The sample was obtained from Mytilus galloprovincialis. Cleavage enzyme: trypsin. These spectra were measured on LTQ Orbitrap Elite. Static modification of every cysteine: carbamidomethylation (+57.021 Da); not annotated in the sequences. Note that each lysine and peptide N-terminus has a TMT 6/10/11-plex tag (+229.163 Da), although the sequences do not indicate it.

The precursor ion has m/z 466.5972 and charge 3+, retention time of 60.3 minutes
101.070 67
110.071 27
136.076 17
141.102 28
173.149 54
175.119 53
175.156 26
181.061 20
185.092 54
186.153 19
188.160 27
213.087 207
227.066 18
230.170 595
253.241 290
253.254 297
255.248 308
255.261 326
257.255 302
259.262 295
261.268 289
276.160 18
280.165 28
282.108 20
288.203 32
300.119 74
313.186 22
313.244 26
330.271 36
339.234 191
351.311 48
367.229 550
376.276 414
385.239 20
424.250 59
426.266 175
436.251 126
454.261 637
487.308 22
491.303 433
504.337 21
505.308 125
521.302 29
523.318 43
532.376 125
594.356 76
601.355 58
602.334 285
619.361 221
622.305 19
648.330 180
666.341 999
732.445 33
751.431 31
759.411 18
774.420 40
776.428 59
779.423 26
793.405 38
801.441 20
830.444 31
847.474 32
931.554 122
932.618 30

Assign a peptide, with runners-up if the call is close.
HSPDLQDK
Posterior probability: 99%

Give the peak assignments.
376.276 [y1], 491.303 [y2], 619.361 [y3], 732.445 [y4], 847.474 [y5], 367.229 [b1], 454.261 [b2], 276.160 [b3++], 666.341 [b4], 779.423 [b5], 601.355 [y3-H2O], 602.334 [y3-NH3], 830.444 [y5-NH3], 436.251 [b2-H2O], 648.330 [b4-H2O], 339.234 [a1], 426.266 [a2], 523.318 [a3], 751.431 [a5], 185.092 [int SP], 213.087 [int PD], 282.108 [int SPD-H2O], 300.119 [int SPD], 101.070 [imm. Q], 110.071 [imm. H], 230.170 [intact tag]

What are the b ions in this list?
b1, b2, b3, b4 and b5.

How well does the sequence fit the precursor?
Calculated m/z: 466.5978; error: -1.3 ppm.

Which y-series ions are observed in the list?
y1, y2, y3, y4 and y5.